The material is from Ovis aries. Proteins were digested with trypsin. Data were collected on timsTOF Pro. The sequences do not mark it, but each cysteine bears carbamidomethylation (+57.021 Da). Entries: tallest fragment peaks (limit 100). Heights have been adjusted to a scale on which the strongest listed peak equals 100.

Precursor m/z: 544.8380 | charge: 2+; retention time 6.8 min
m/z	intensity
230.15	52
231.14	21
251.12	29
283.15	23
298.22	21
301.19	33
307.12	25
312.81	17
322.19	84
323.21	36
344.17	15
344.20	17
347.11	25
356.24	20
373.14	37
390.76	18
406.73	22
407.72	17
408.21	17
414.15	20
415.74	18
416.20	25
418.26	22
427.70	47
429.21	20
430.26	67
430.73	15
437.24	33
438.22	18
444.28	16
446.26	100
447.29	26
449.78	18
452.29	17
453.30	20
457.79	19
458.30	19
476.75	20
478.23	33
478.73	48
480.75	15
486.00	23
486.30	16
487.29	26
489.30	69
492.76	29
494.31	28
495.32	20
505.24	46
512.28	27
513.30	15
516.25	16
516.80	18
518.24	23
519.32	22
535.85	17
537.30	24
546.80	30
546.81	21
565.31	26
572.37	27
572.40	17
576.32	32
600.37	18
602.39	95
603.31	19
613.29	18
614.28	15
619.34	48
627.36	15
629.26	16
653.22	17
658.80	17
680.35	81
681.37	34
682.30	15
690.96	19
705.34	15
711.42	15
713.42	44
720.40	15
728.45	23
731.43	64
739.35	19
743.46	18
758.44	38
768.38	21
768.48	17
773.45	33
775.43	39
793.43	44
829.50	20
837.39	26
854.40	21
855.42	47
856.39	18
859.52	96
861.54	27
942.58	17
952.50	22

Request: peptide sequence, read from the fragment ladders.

The precursor m/z of 544.8380 at charge 2+ translates to a neutral mass of 1087.661 Da.

The y series is read from the C-terminus and starts from water plus a proton (19.018):
y? 418.26: +399.24 = a stretch of undetermined residues
y? 489.30: +71.04 = A
y? 602.39: +113.09 = L/I
y? 731.43: +129.04 = E
y? 859.52: +128.09 = K
MH+ exceeds the last y ion by 229.15, corresponding to maybe K + T; order not shown

b ions: N-terminus first, starting mass one proton (1.007):
b2 230.15: +229.14 = maybe K + T; order not shown
b4 487.29: +257.14 = maybe E + K, or R + T; order not shown
b5 600.37: +113.08 = L/I
b7 758.44: +158.07 = maybe A + S, or G + T; order not shown
b9 942.58: +184.14 = maybe A + L/I; order not shown
From the last b ion up to MH+ less water: 128.08 = K

Between the cleavages of b 758.44 and y 418.26, by the precursor mass: 87.02 = S

Result: [229.14 Da]KELAS[184.14 Da]K, incomplete where a mass is shown. Any L could be I.

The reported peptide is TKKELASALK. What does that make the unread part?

TK weighs 229.143, for the gap of 229.14.
AL weighs 184.121, for the gap of 184.14.
Total: 1087.660 Da calculated, 1087.661 Da from the precursor.

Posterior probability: 99%
Peak labels: 230.15 is b2 | 406.73 is b8-NH3^2 | 418.26 is y4 | 430.26 is y8^2 | 487.29 is b4 | 489.30 is y5 | 494.31 is y9^2 | 600.37 is b5 | 602.39 is y6 | 713.42 is y7-H2O | 731.43 is y7 | 758.44 is b7 | 859.52 is y8 | 942.58 is b9